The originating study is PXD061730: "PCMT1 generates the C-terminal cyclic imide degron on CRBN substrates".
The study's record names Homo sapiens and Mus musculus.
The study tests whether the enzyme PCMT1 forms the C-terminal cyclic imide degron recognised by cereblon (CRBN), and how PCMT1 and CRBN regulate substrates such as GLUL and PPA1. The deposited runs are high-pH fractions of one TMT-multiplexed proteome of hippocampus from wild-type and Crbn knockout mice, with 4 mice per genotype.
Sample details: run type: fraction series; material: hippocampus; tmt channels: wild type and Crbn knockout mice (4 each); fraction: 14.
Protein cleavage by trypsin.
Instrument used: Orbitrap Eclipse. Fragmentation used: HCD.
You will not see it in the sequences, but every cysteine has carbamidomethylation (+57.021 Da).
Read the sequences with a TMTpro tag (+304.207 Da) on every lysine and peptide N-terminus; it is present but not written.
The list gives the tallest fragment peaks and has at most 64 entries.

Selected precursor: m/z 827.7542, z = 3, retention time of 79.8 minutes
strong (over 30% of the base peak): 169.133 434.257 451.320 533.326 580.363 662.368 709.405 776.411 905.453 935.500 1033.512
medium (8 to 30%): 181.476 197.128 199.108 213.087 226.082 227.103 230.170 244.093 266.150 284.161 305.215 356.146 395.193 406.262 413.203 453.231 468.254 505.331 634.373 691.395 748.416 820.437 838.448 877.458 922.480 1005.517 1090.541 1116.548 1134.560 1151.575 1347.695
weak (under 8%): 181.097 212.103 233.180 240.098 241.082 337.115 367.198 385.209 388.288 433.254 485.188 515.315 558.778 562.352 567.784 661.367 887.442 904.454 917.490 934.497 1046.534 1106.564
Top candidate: EVENEQTPVSEPEEEK
Chance of being right: 0.99
Elemental formula: C93[13C]14H171N21[15N]4O41
Matched intensity: 88%
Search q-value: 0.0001
Stretches of unproven order: P8-V9, S10-E11
Labelled peaks: int. PV-CO at 169.133, int. TP-H2O at 181.097, int. PV at 197.128, int. TP at 199.108, int. EN-H2O at 226.082, int. EP at 227.103, int. EN at 244.093, int. PVS-H2O at 266.150, int. PVS at 284.161, tag ion at 305.215, int. EPE at 356.146, int. TPVS at 385.209, a1 at 406.262, int. PVSE at 413.203, b1 at 434.257, y1 at 451.320, y5++ at 468.254, int. EPEE at 485.188, a2 at 505.331, b2-H2O at 515.315, b2 at 533.326, y2-H2O at 562.352, y7-NH3++ at 567.784, y2 at 580.363, a3 at 634.373, b3 at 662.368, y3-H2O at 691.395, y3 at 709.405, a4 at 748.416, b4 at 776.411, y4-H2O at 820.437, y4 at 838.448, a5 at 877.458, b5-H2O at 887.442, b5 at 905.453, y5-H2O at 917.490, y5 at 935.500, a6 at 1005.517, b6 at 1033.512, y6-H2O at 1046.534, a7 at 1106.564, b7-H2O at 1116.548, b7 at 1134.560, y7 at 1151.575, y9 at 1347.695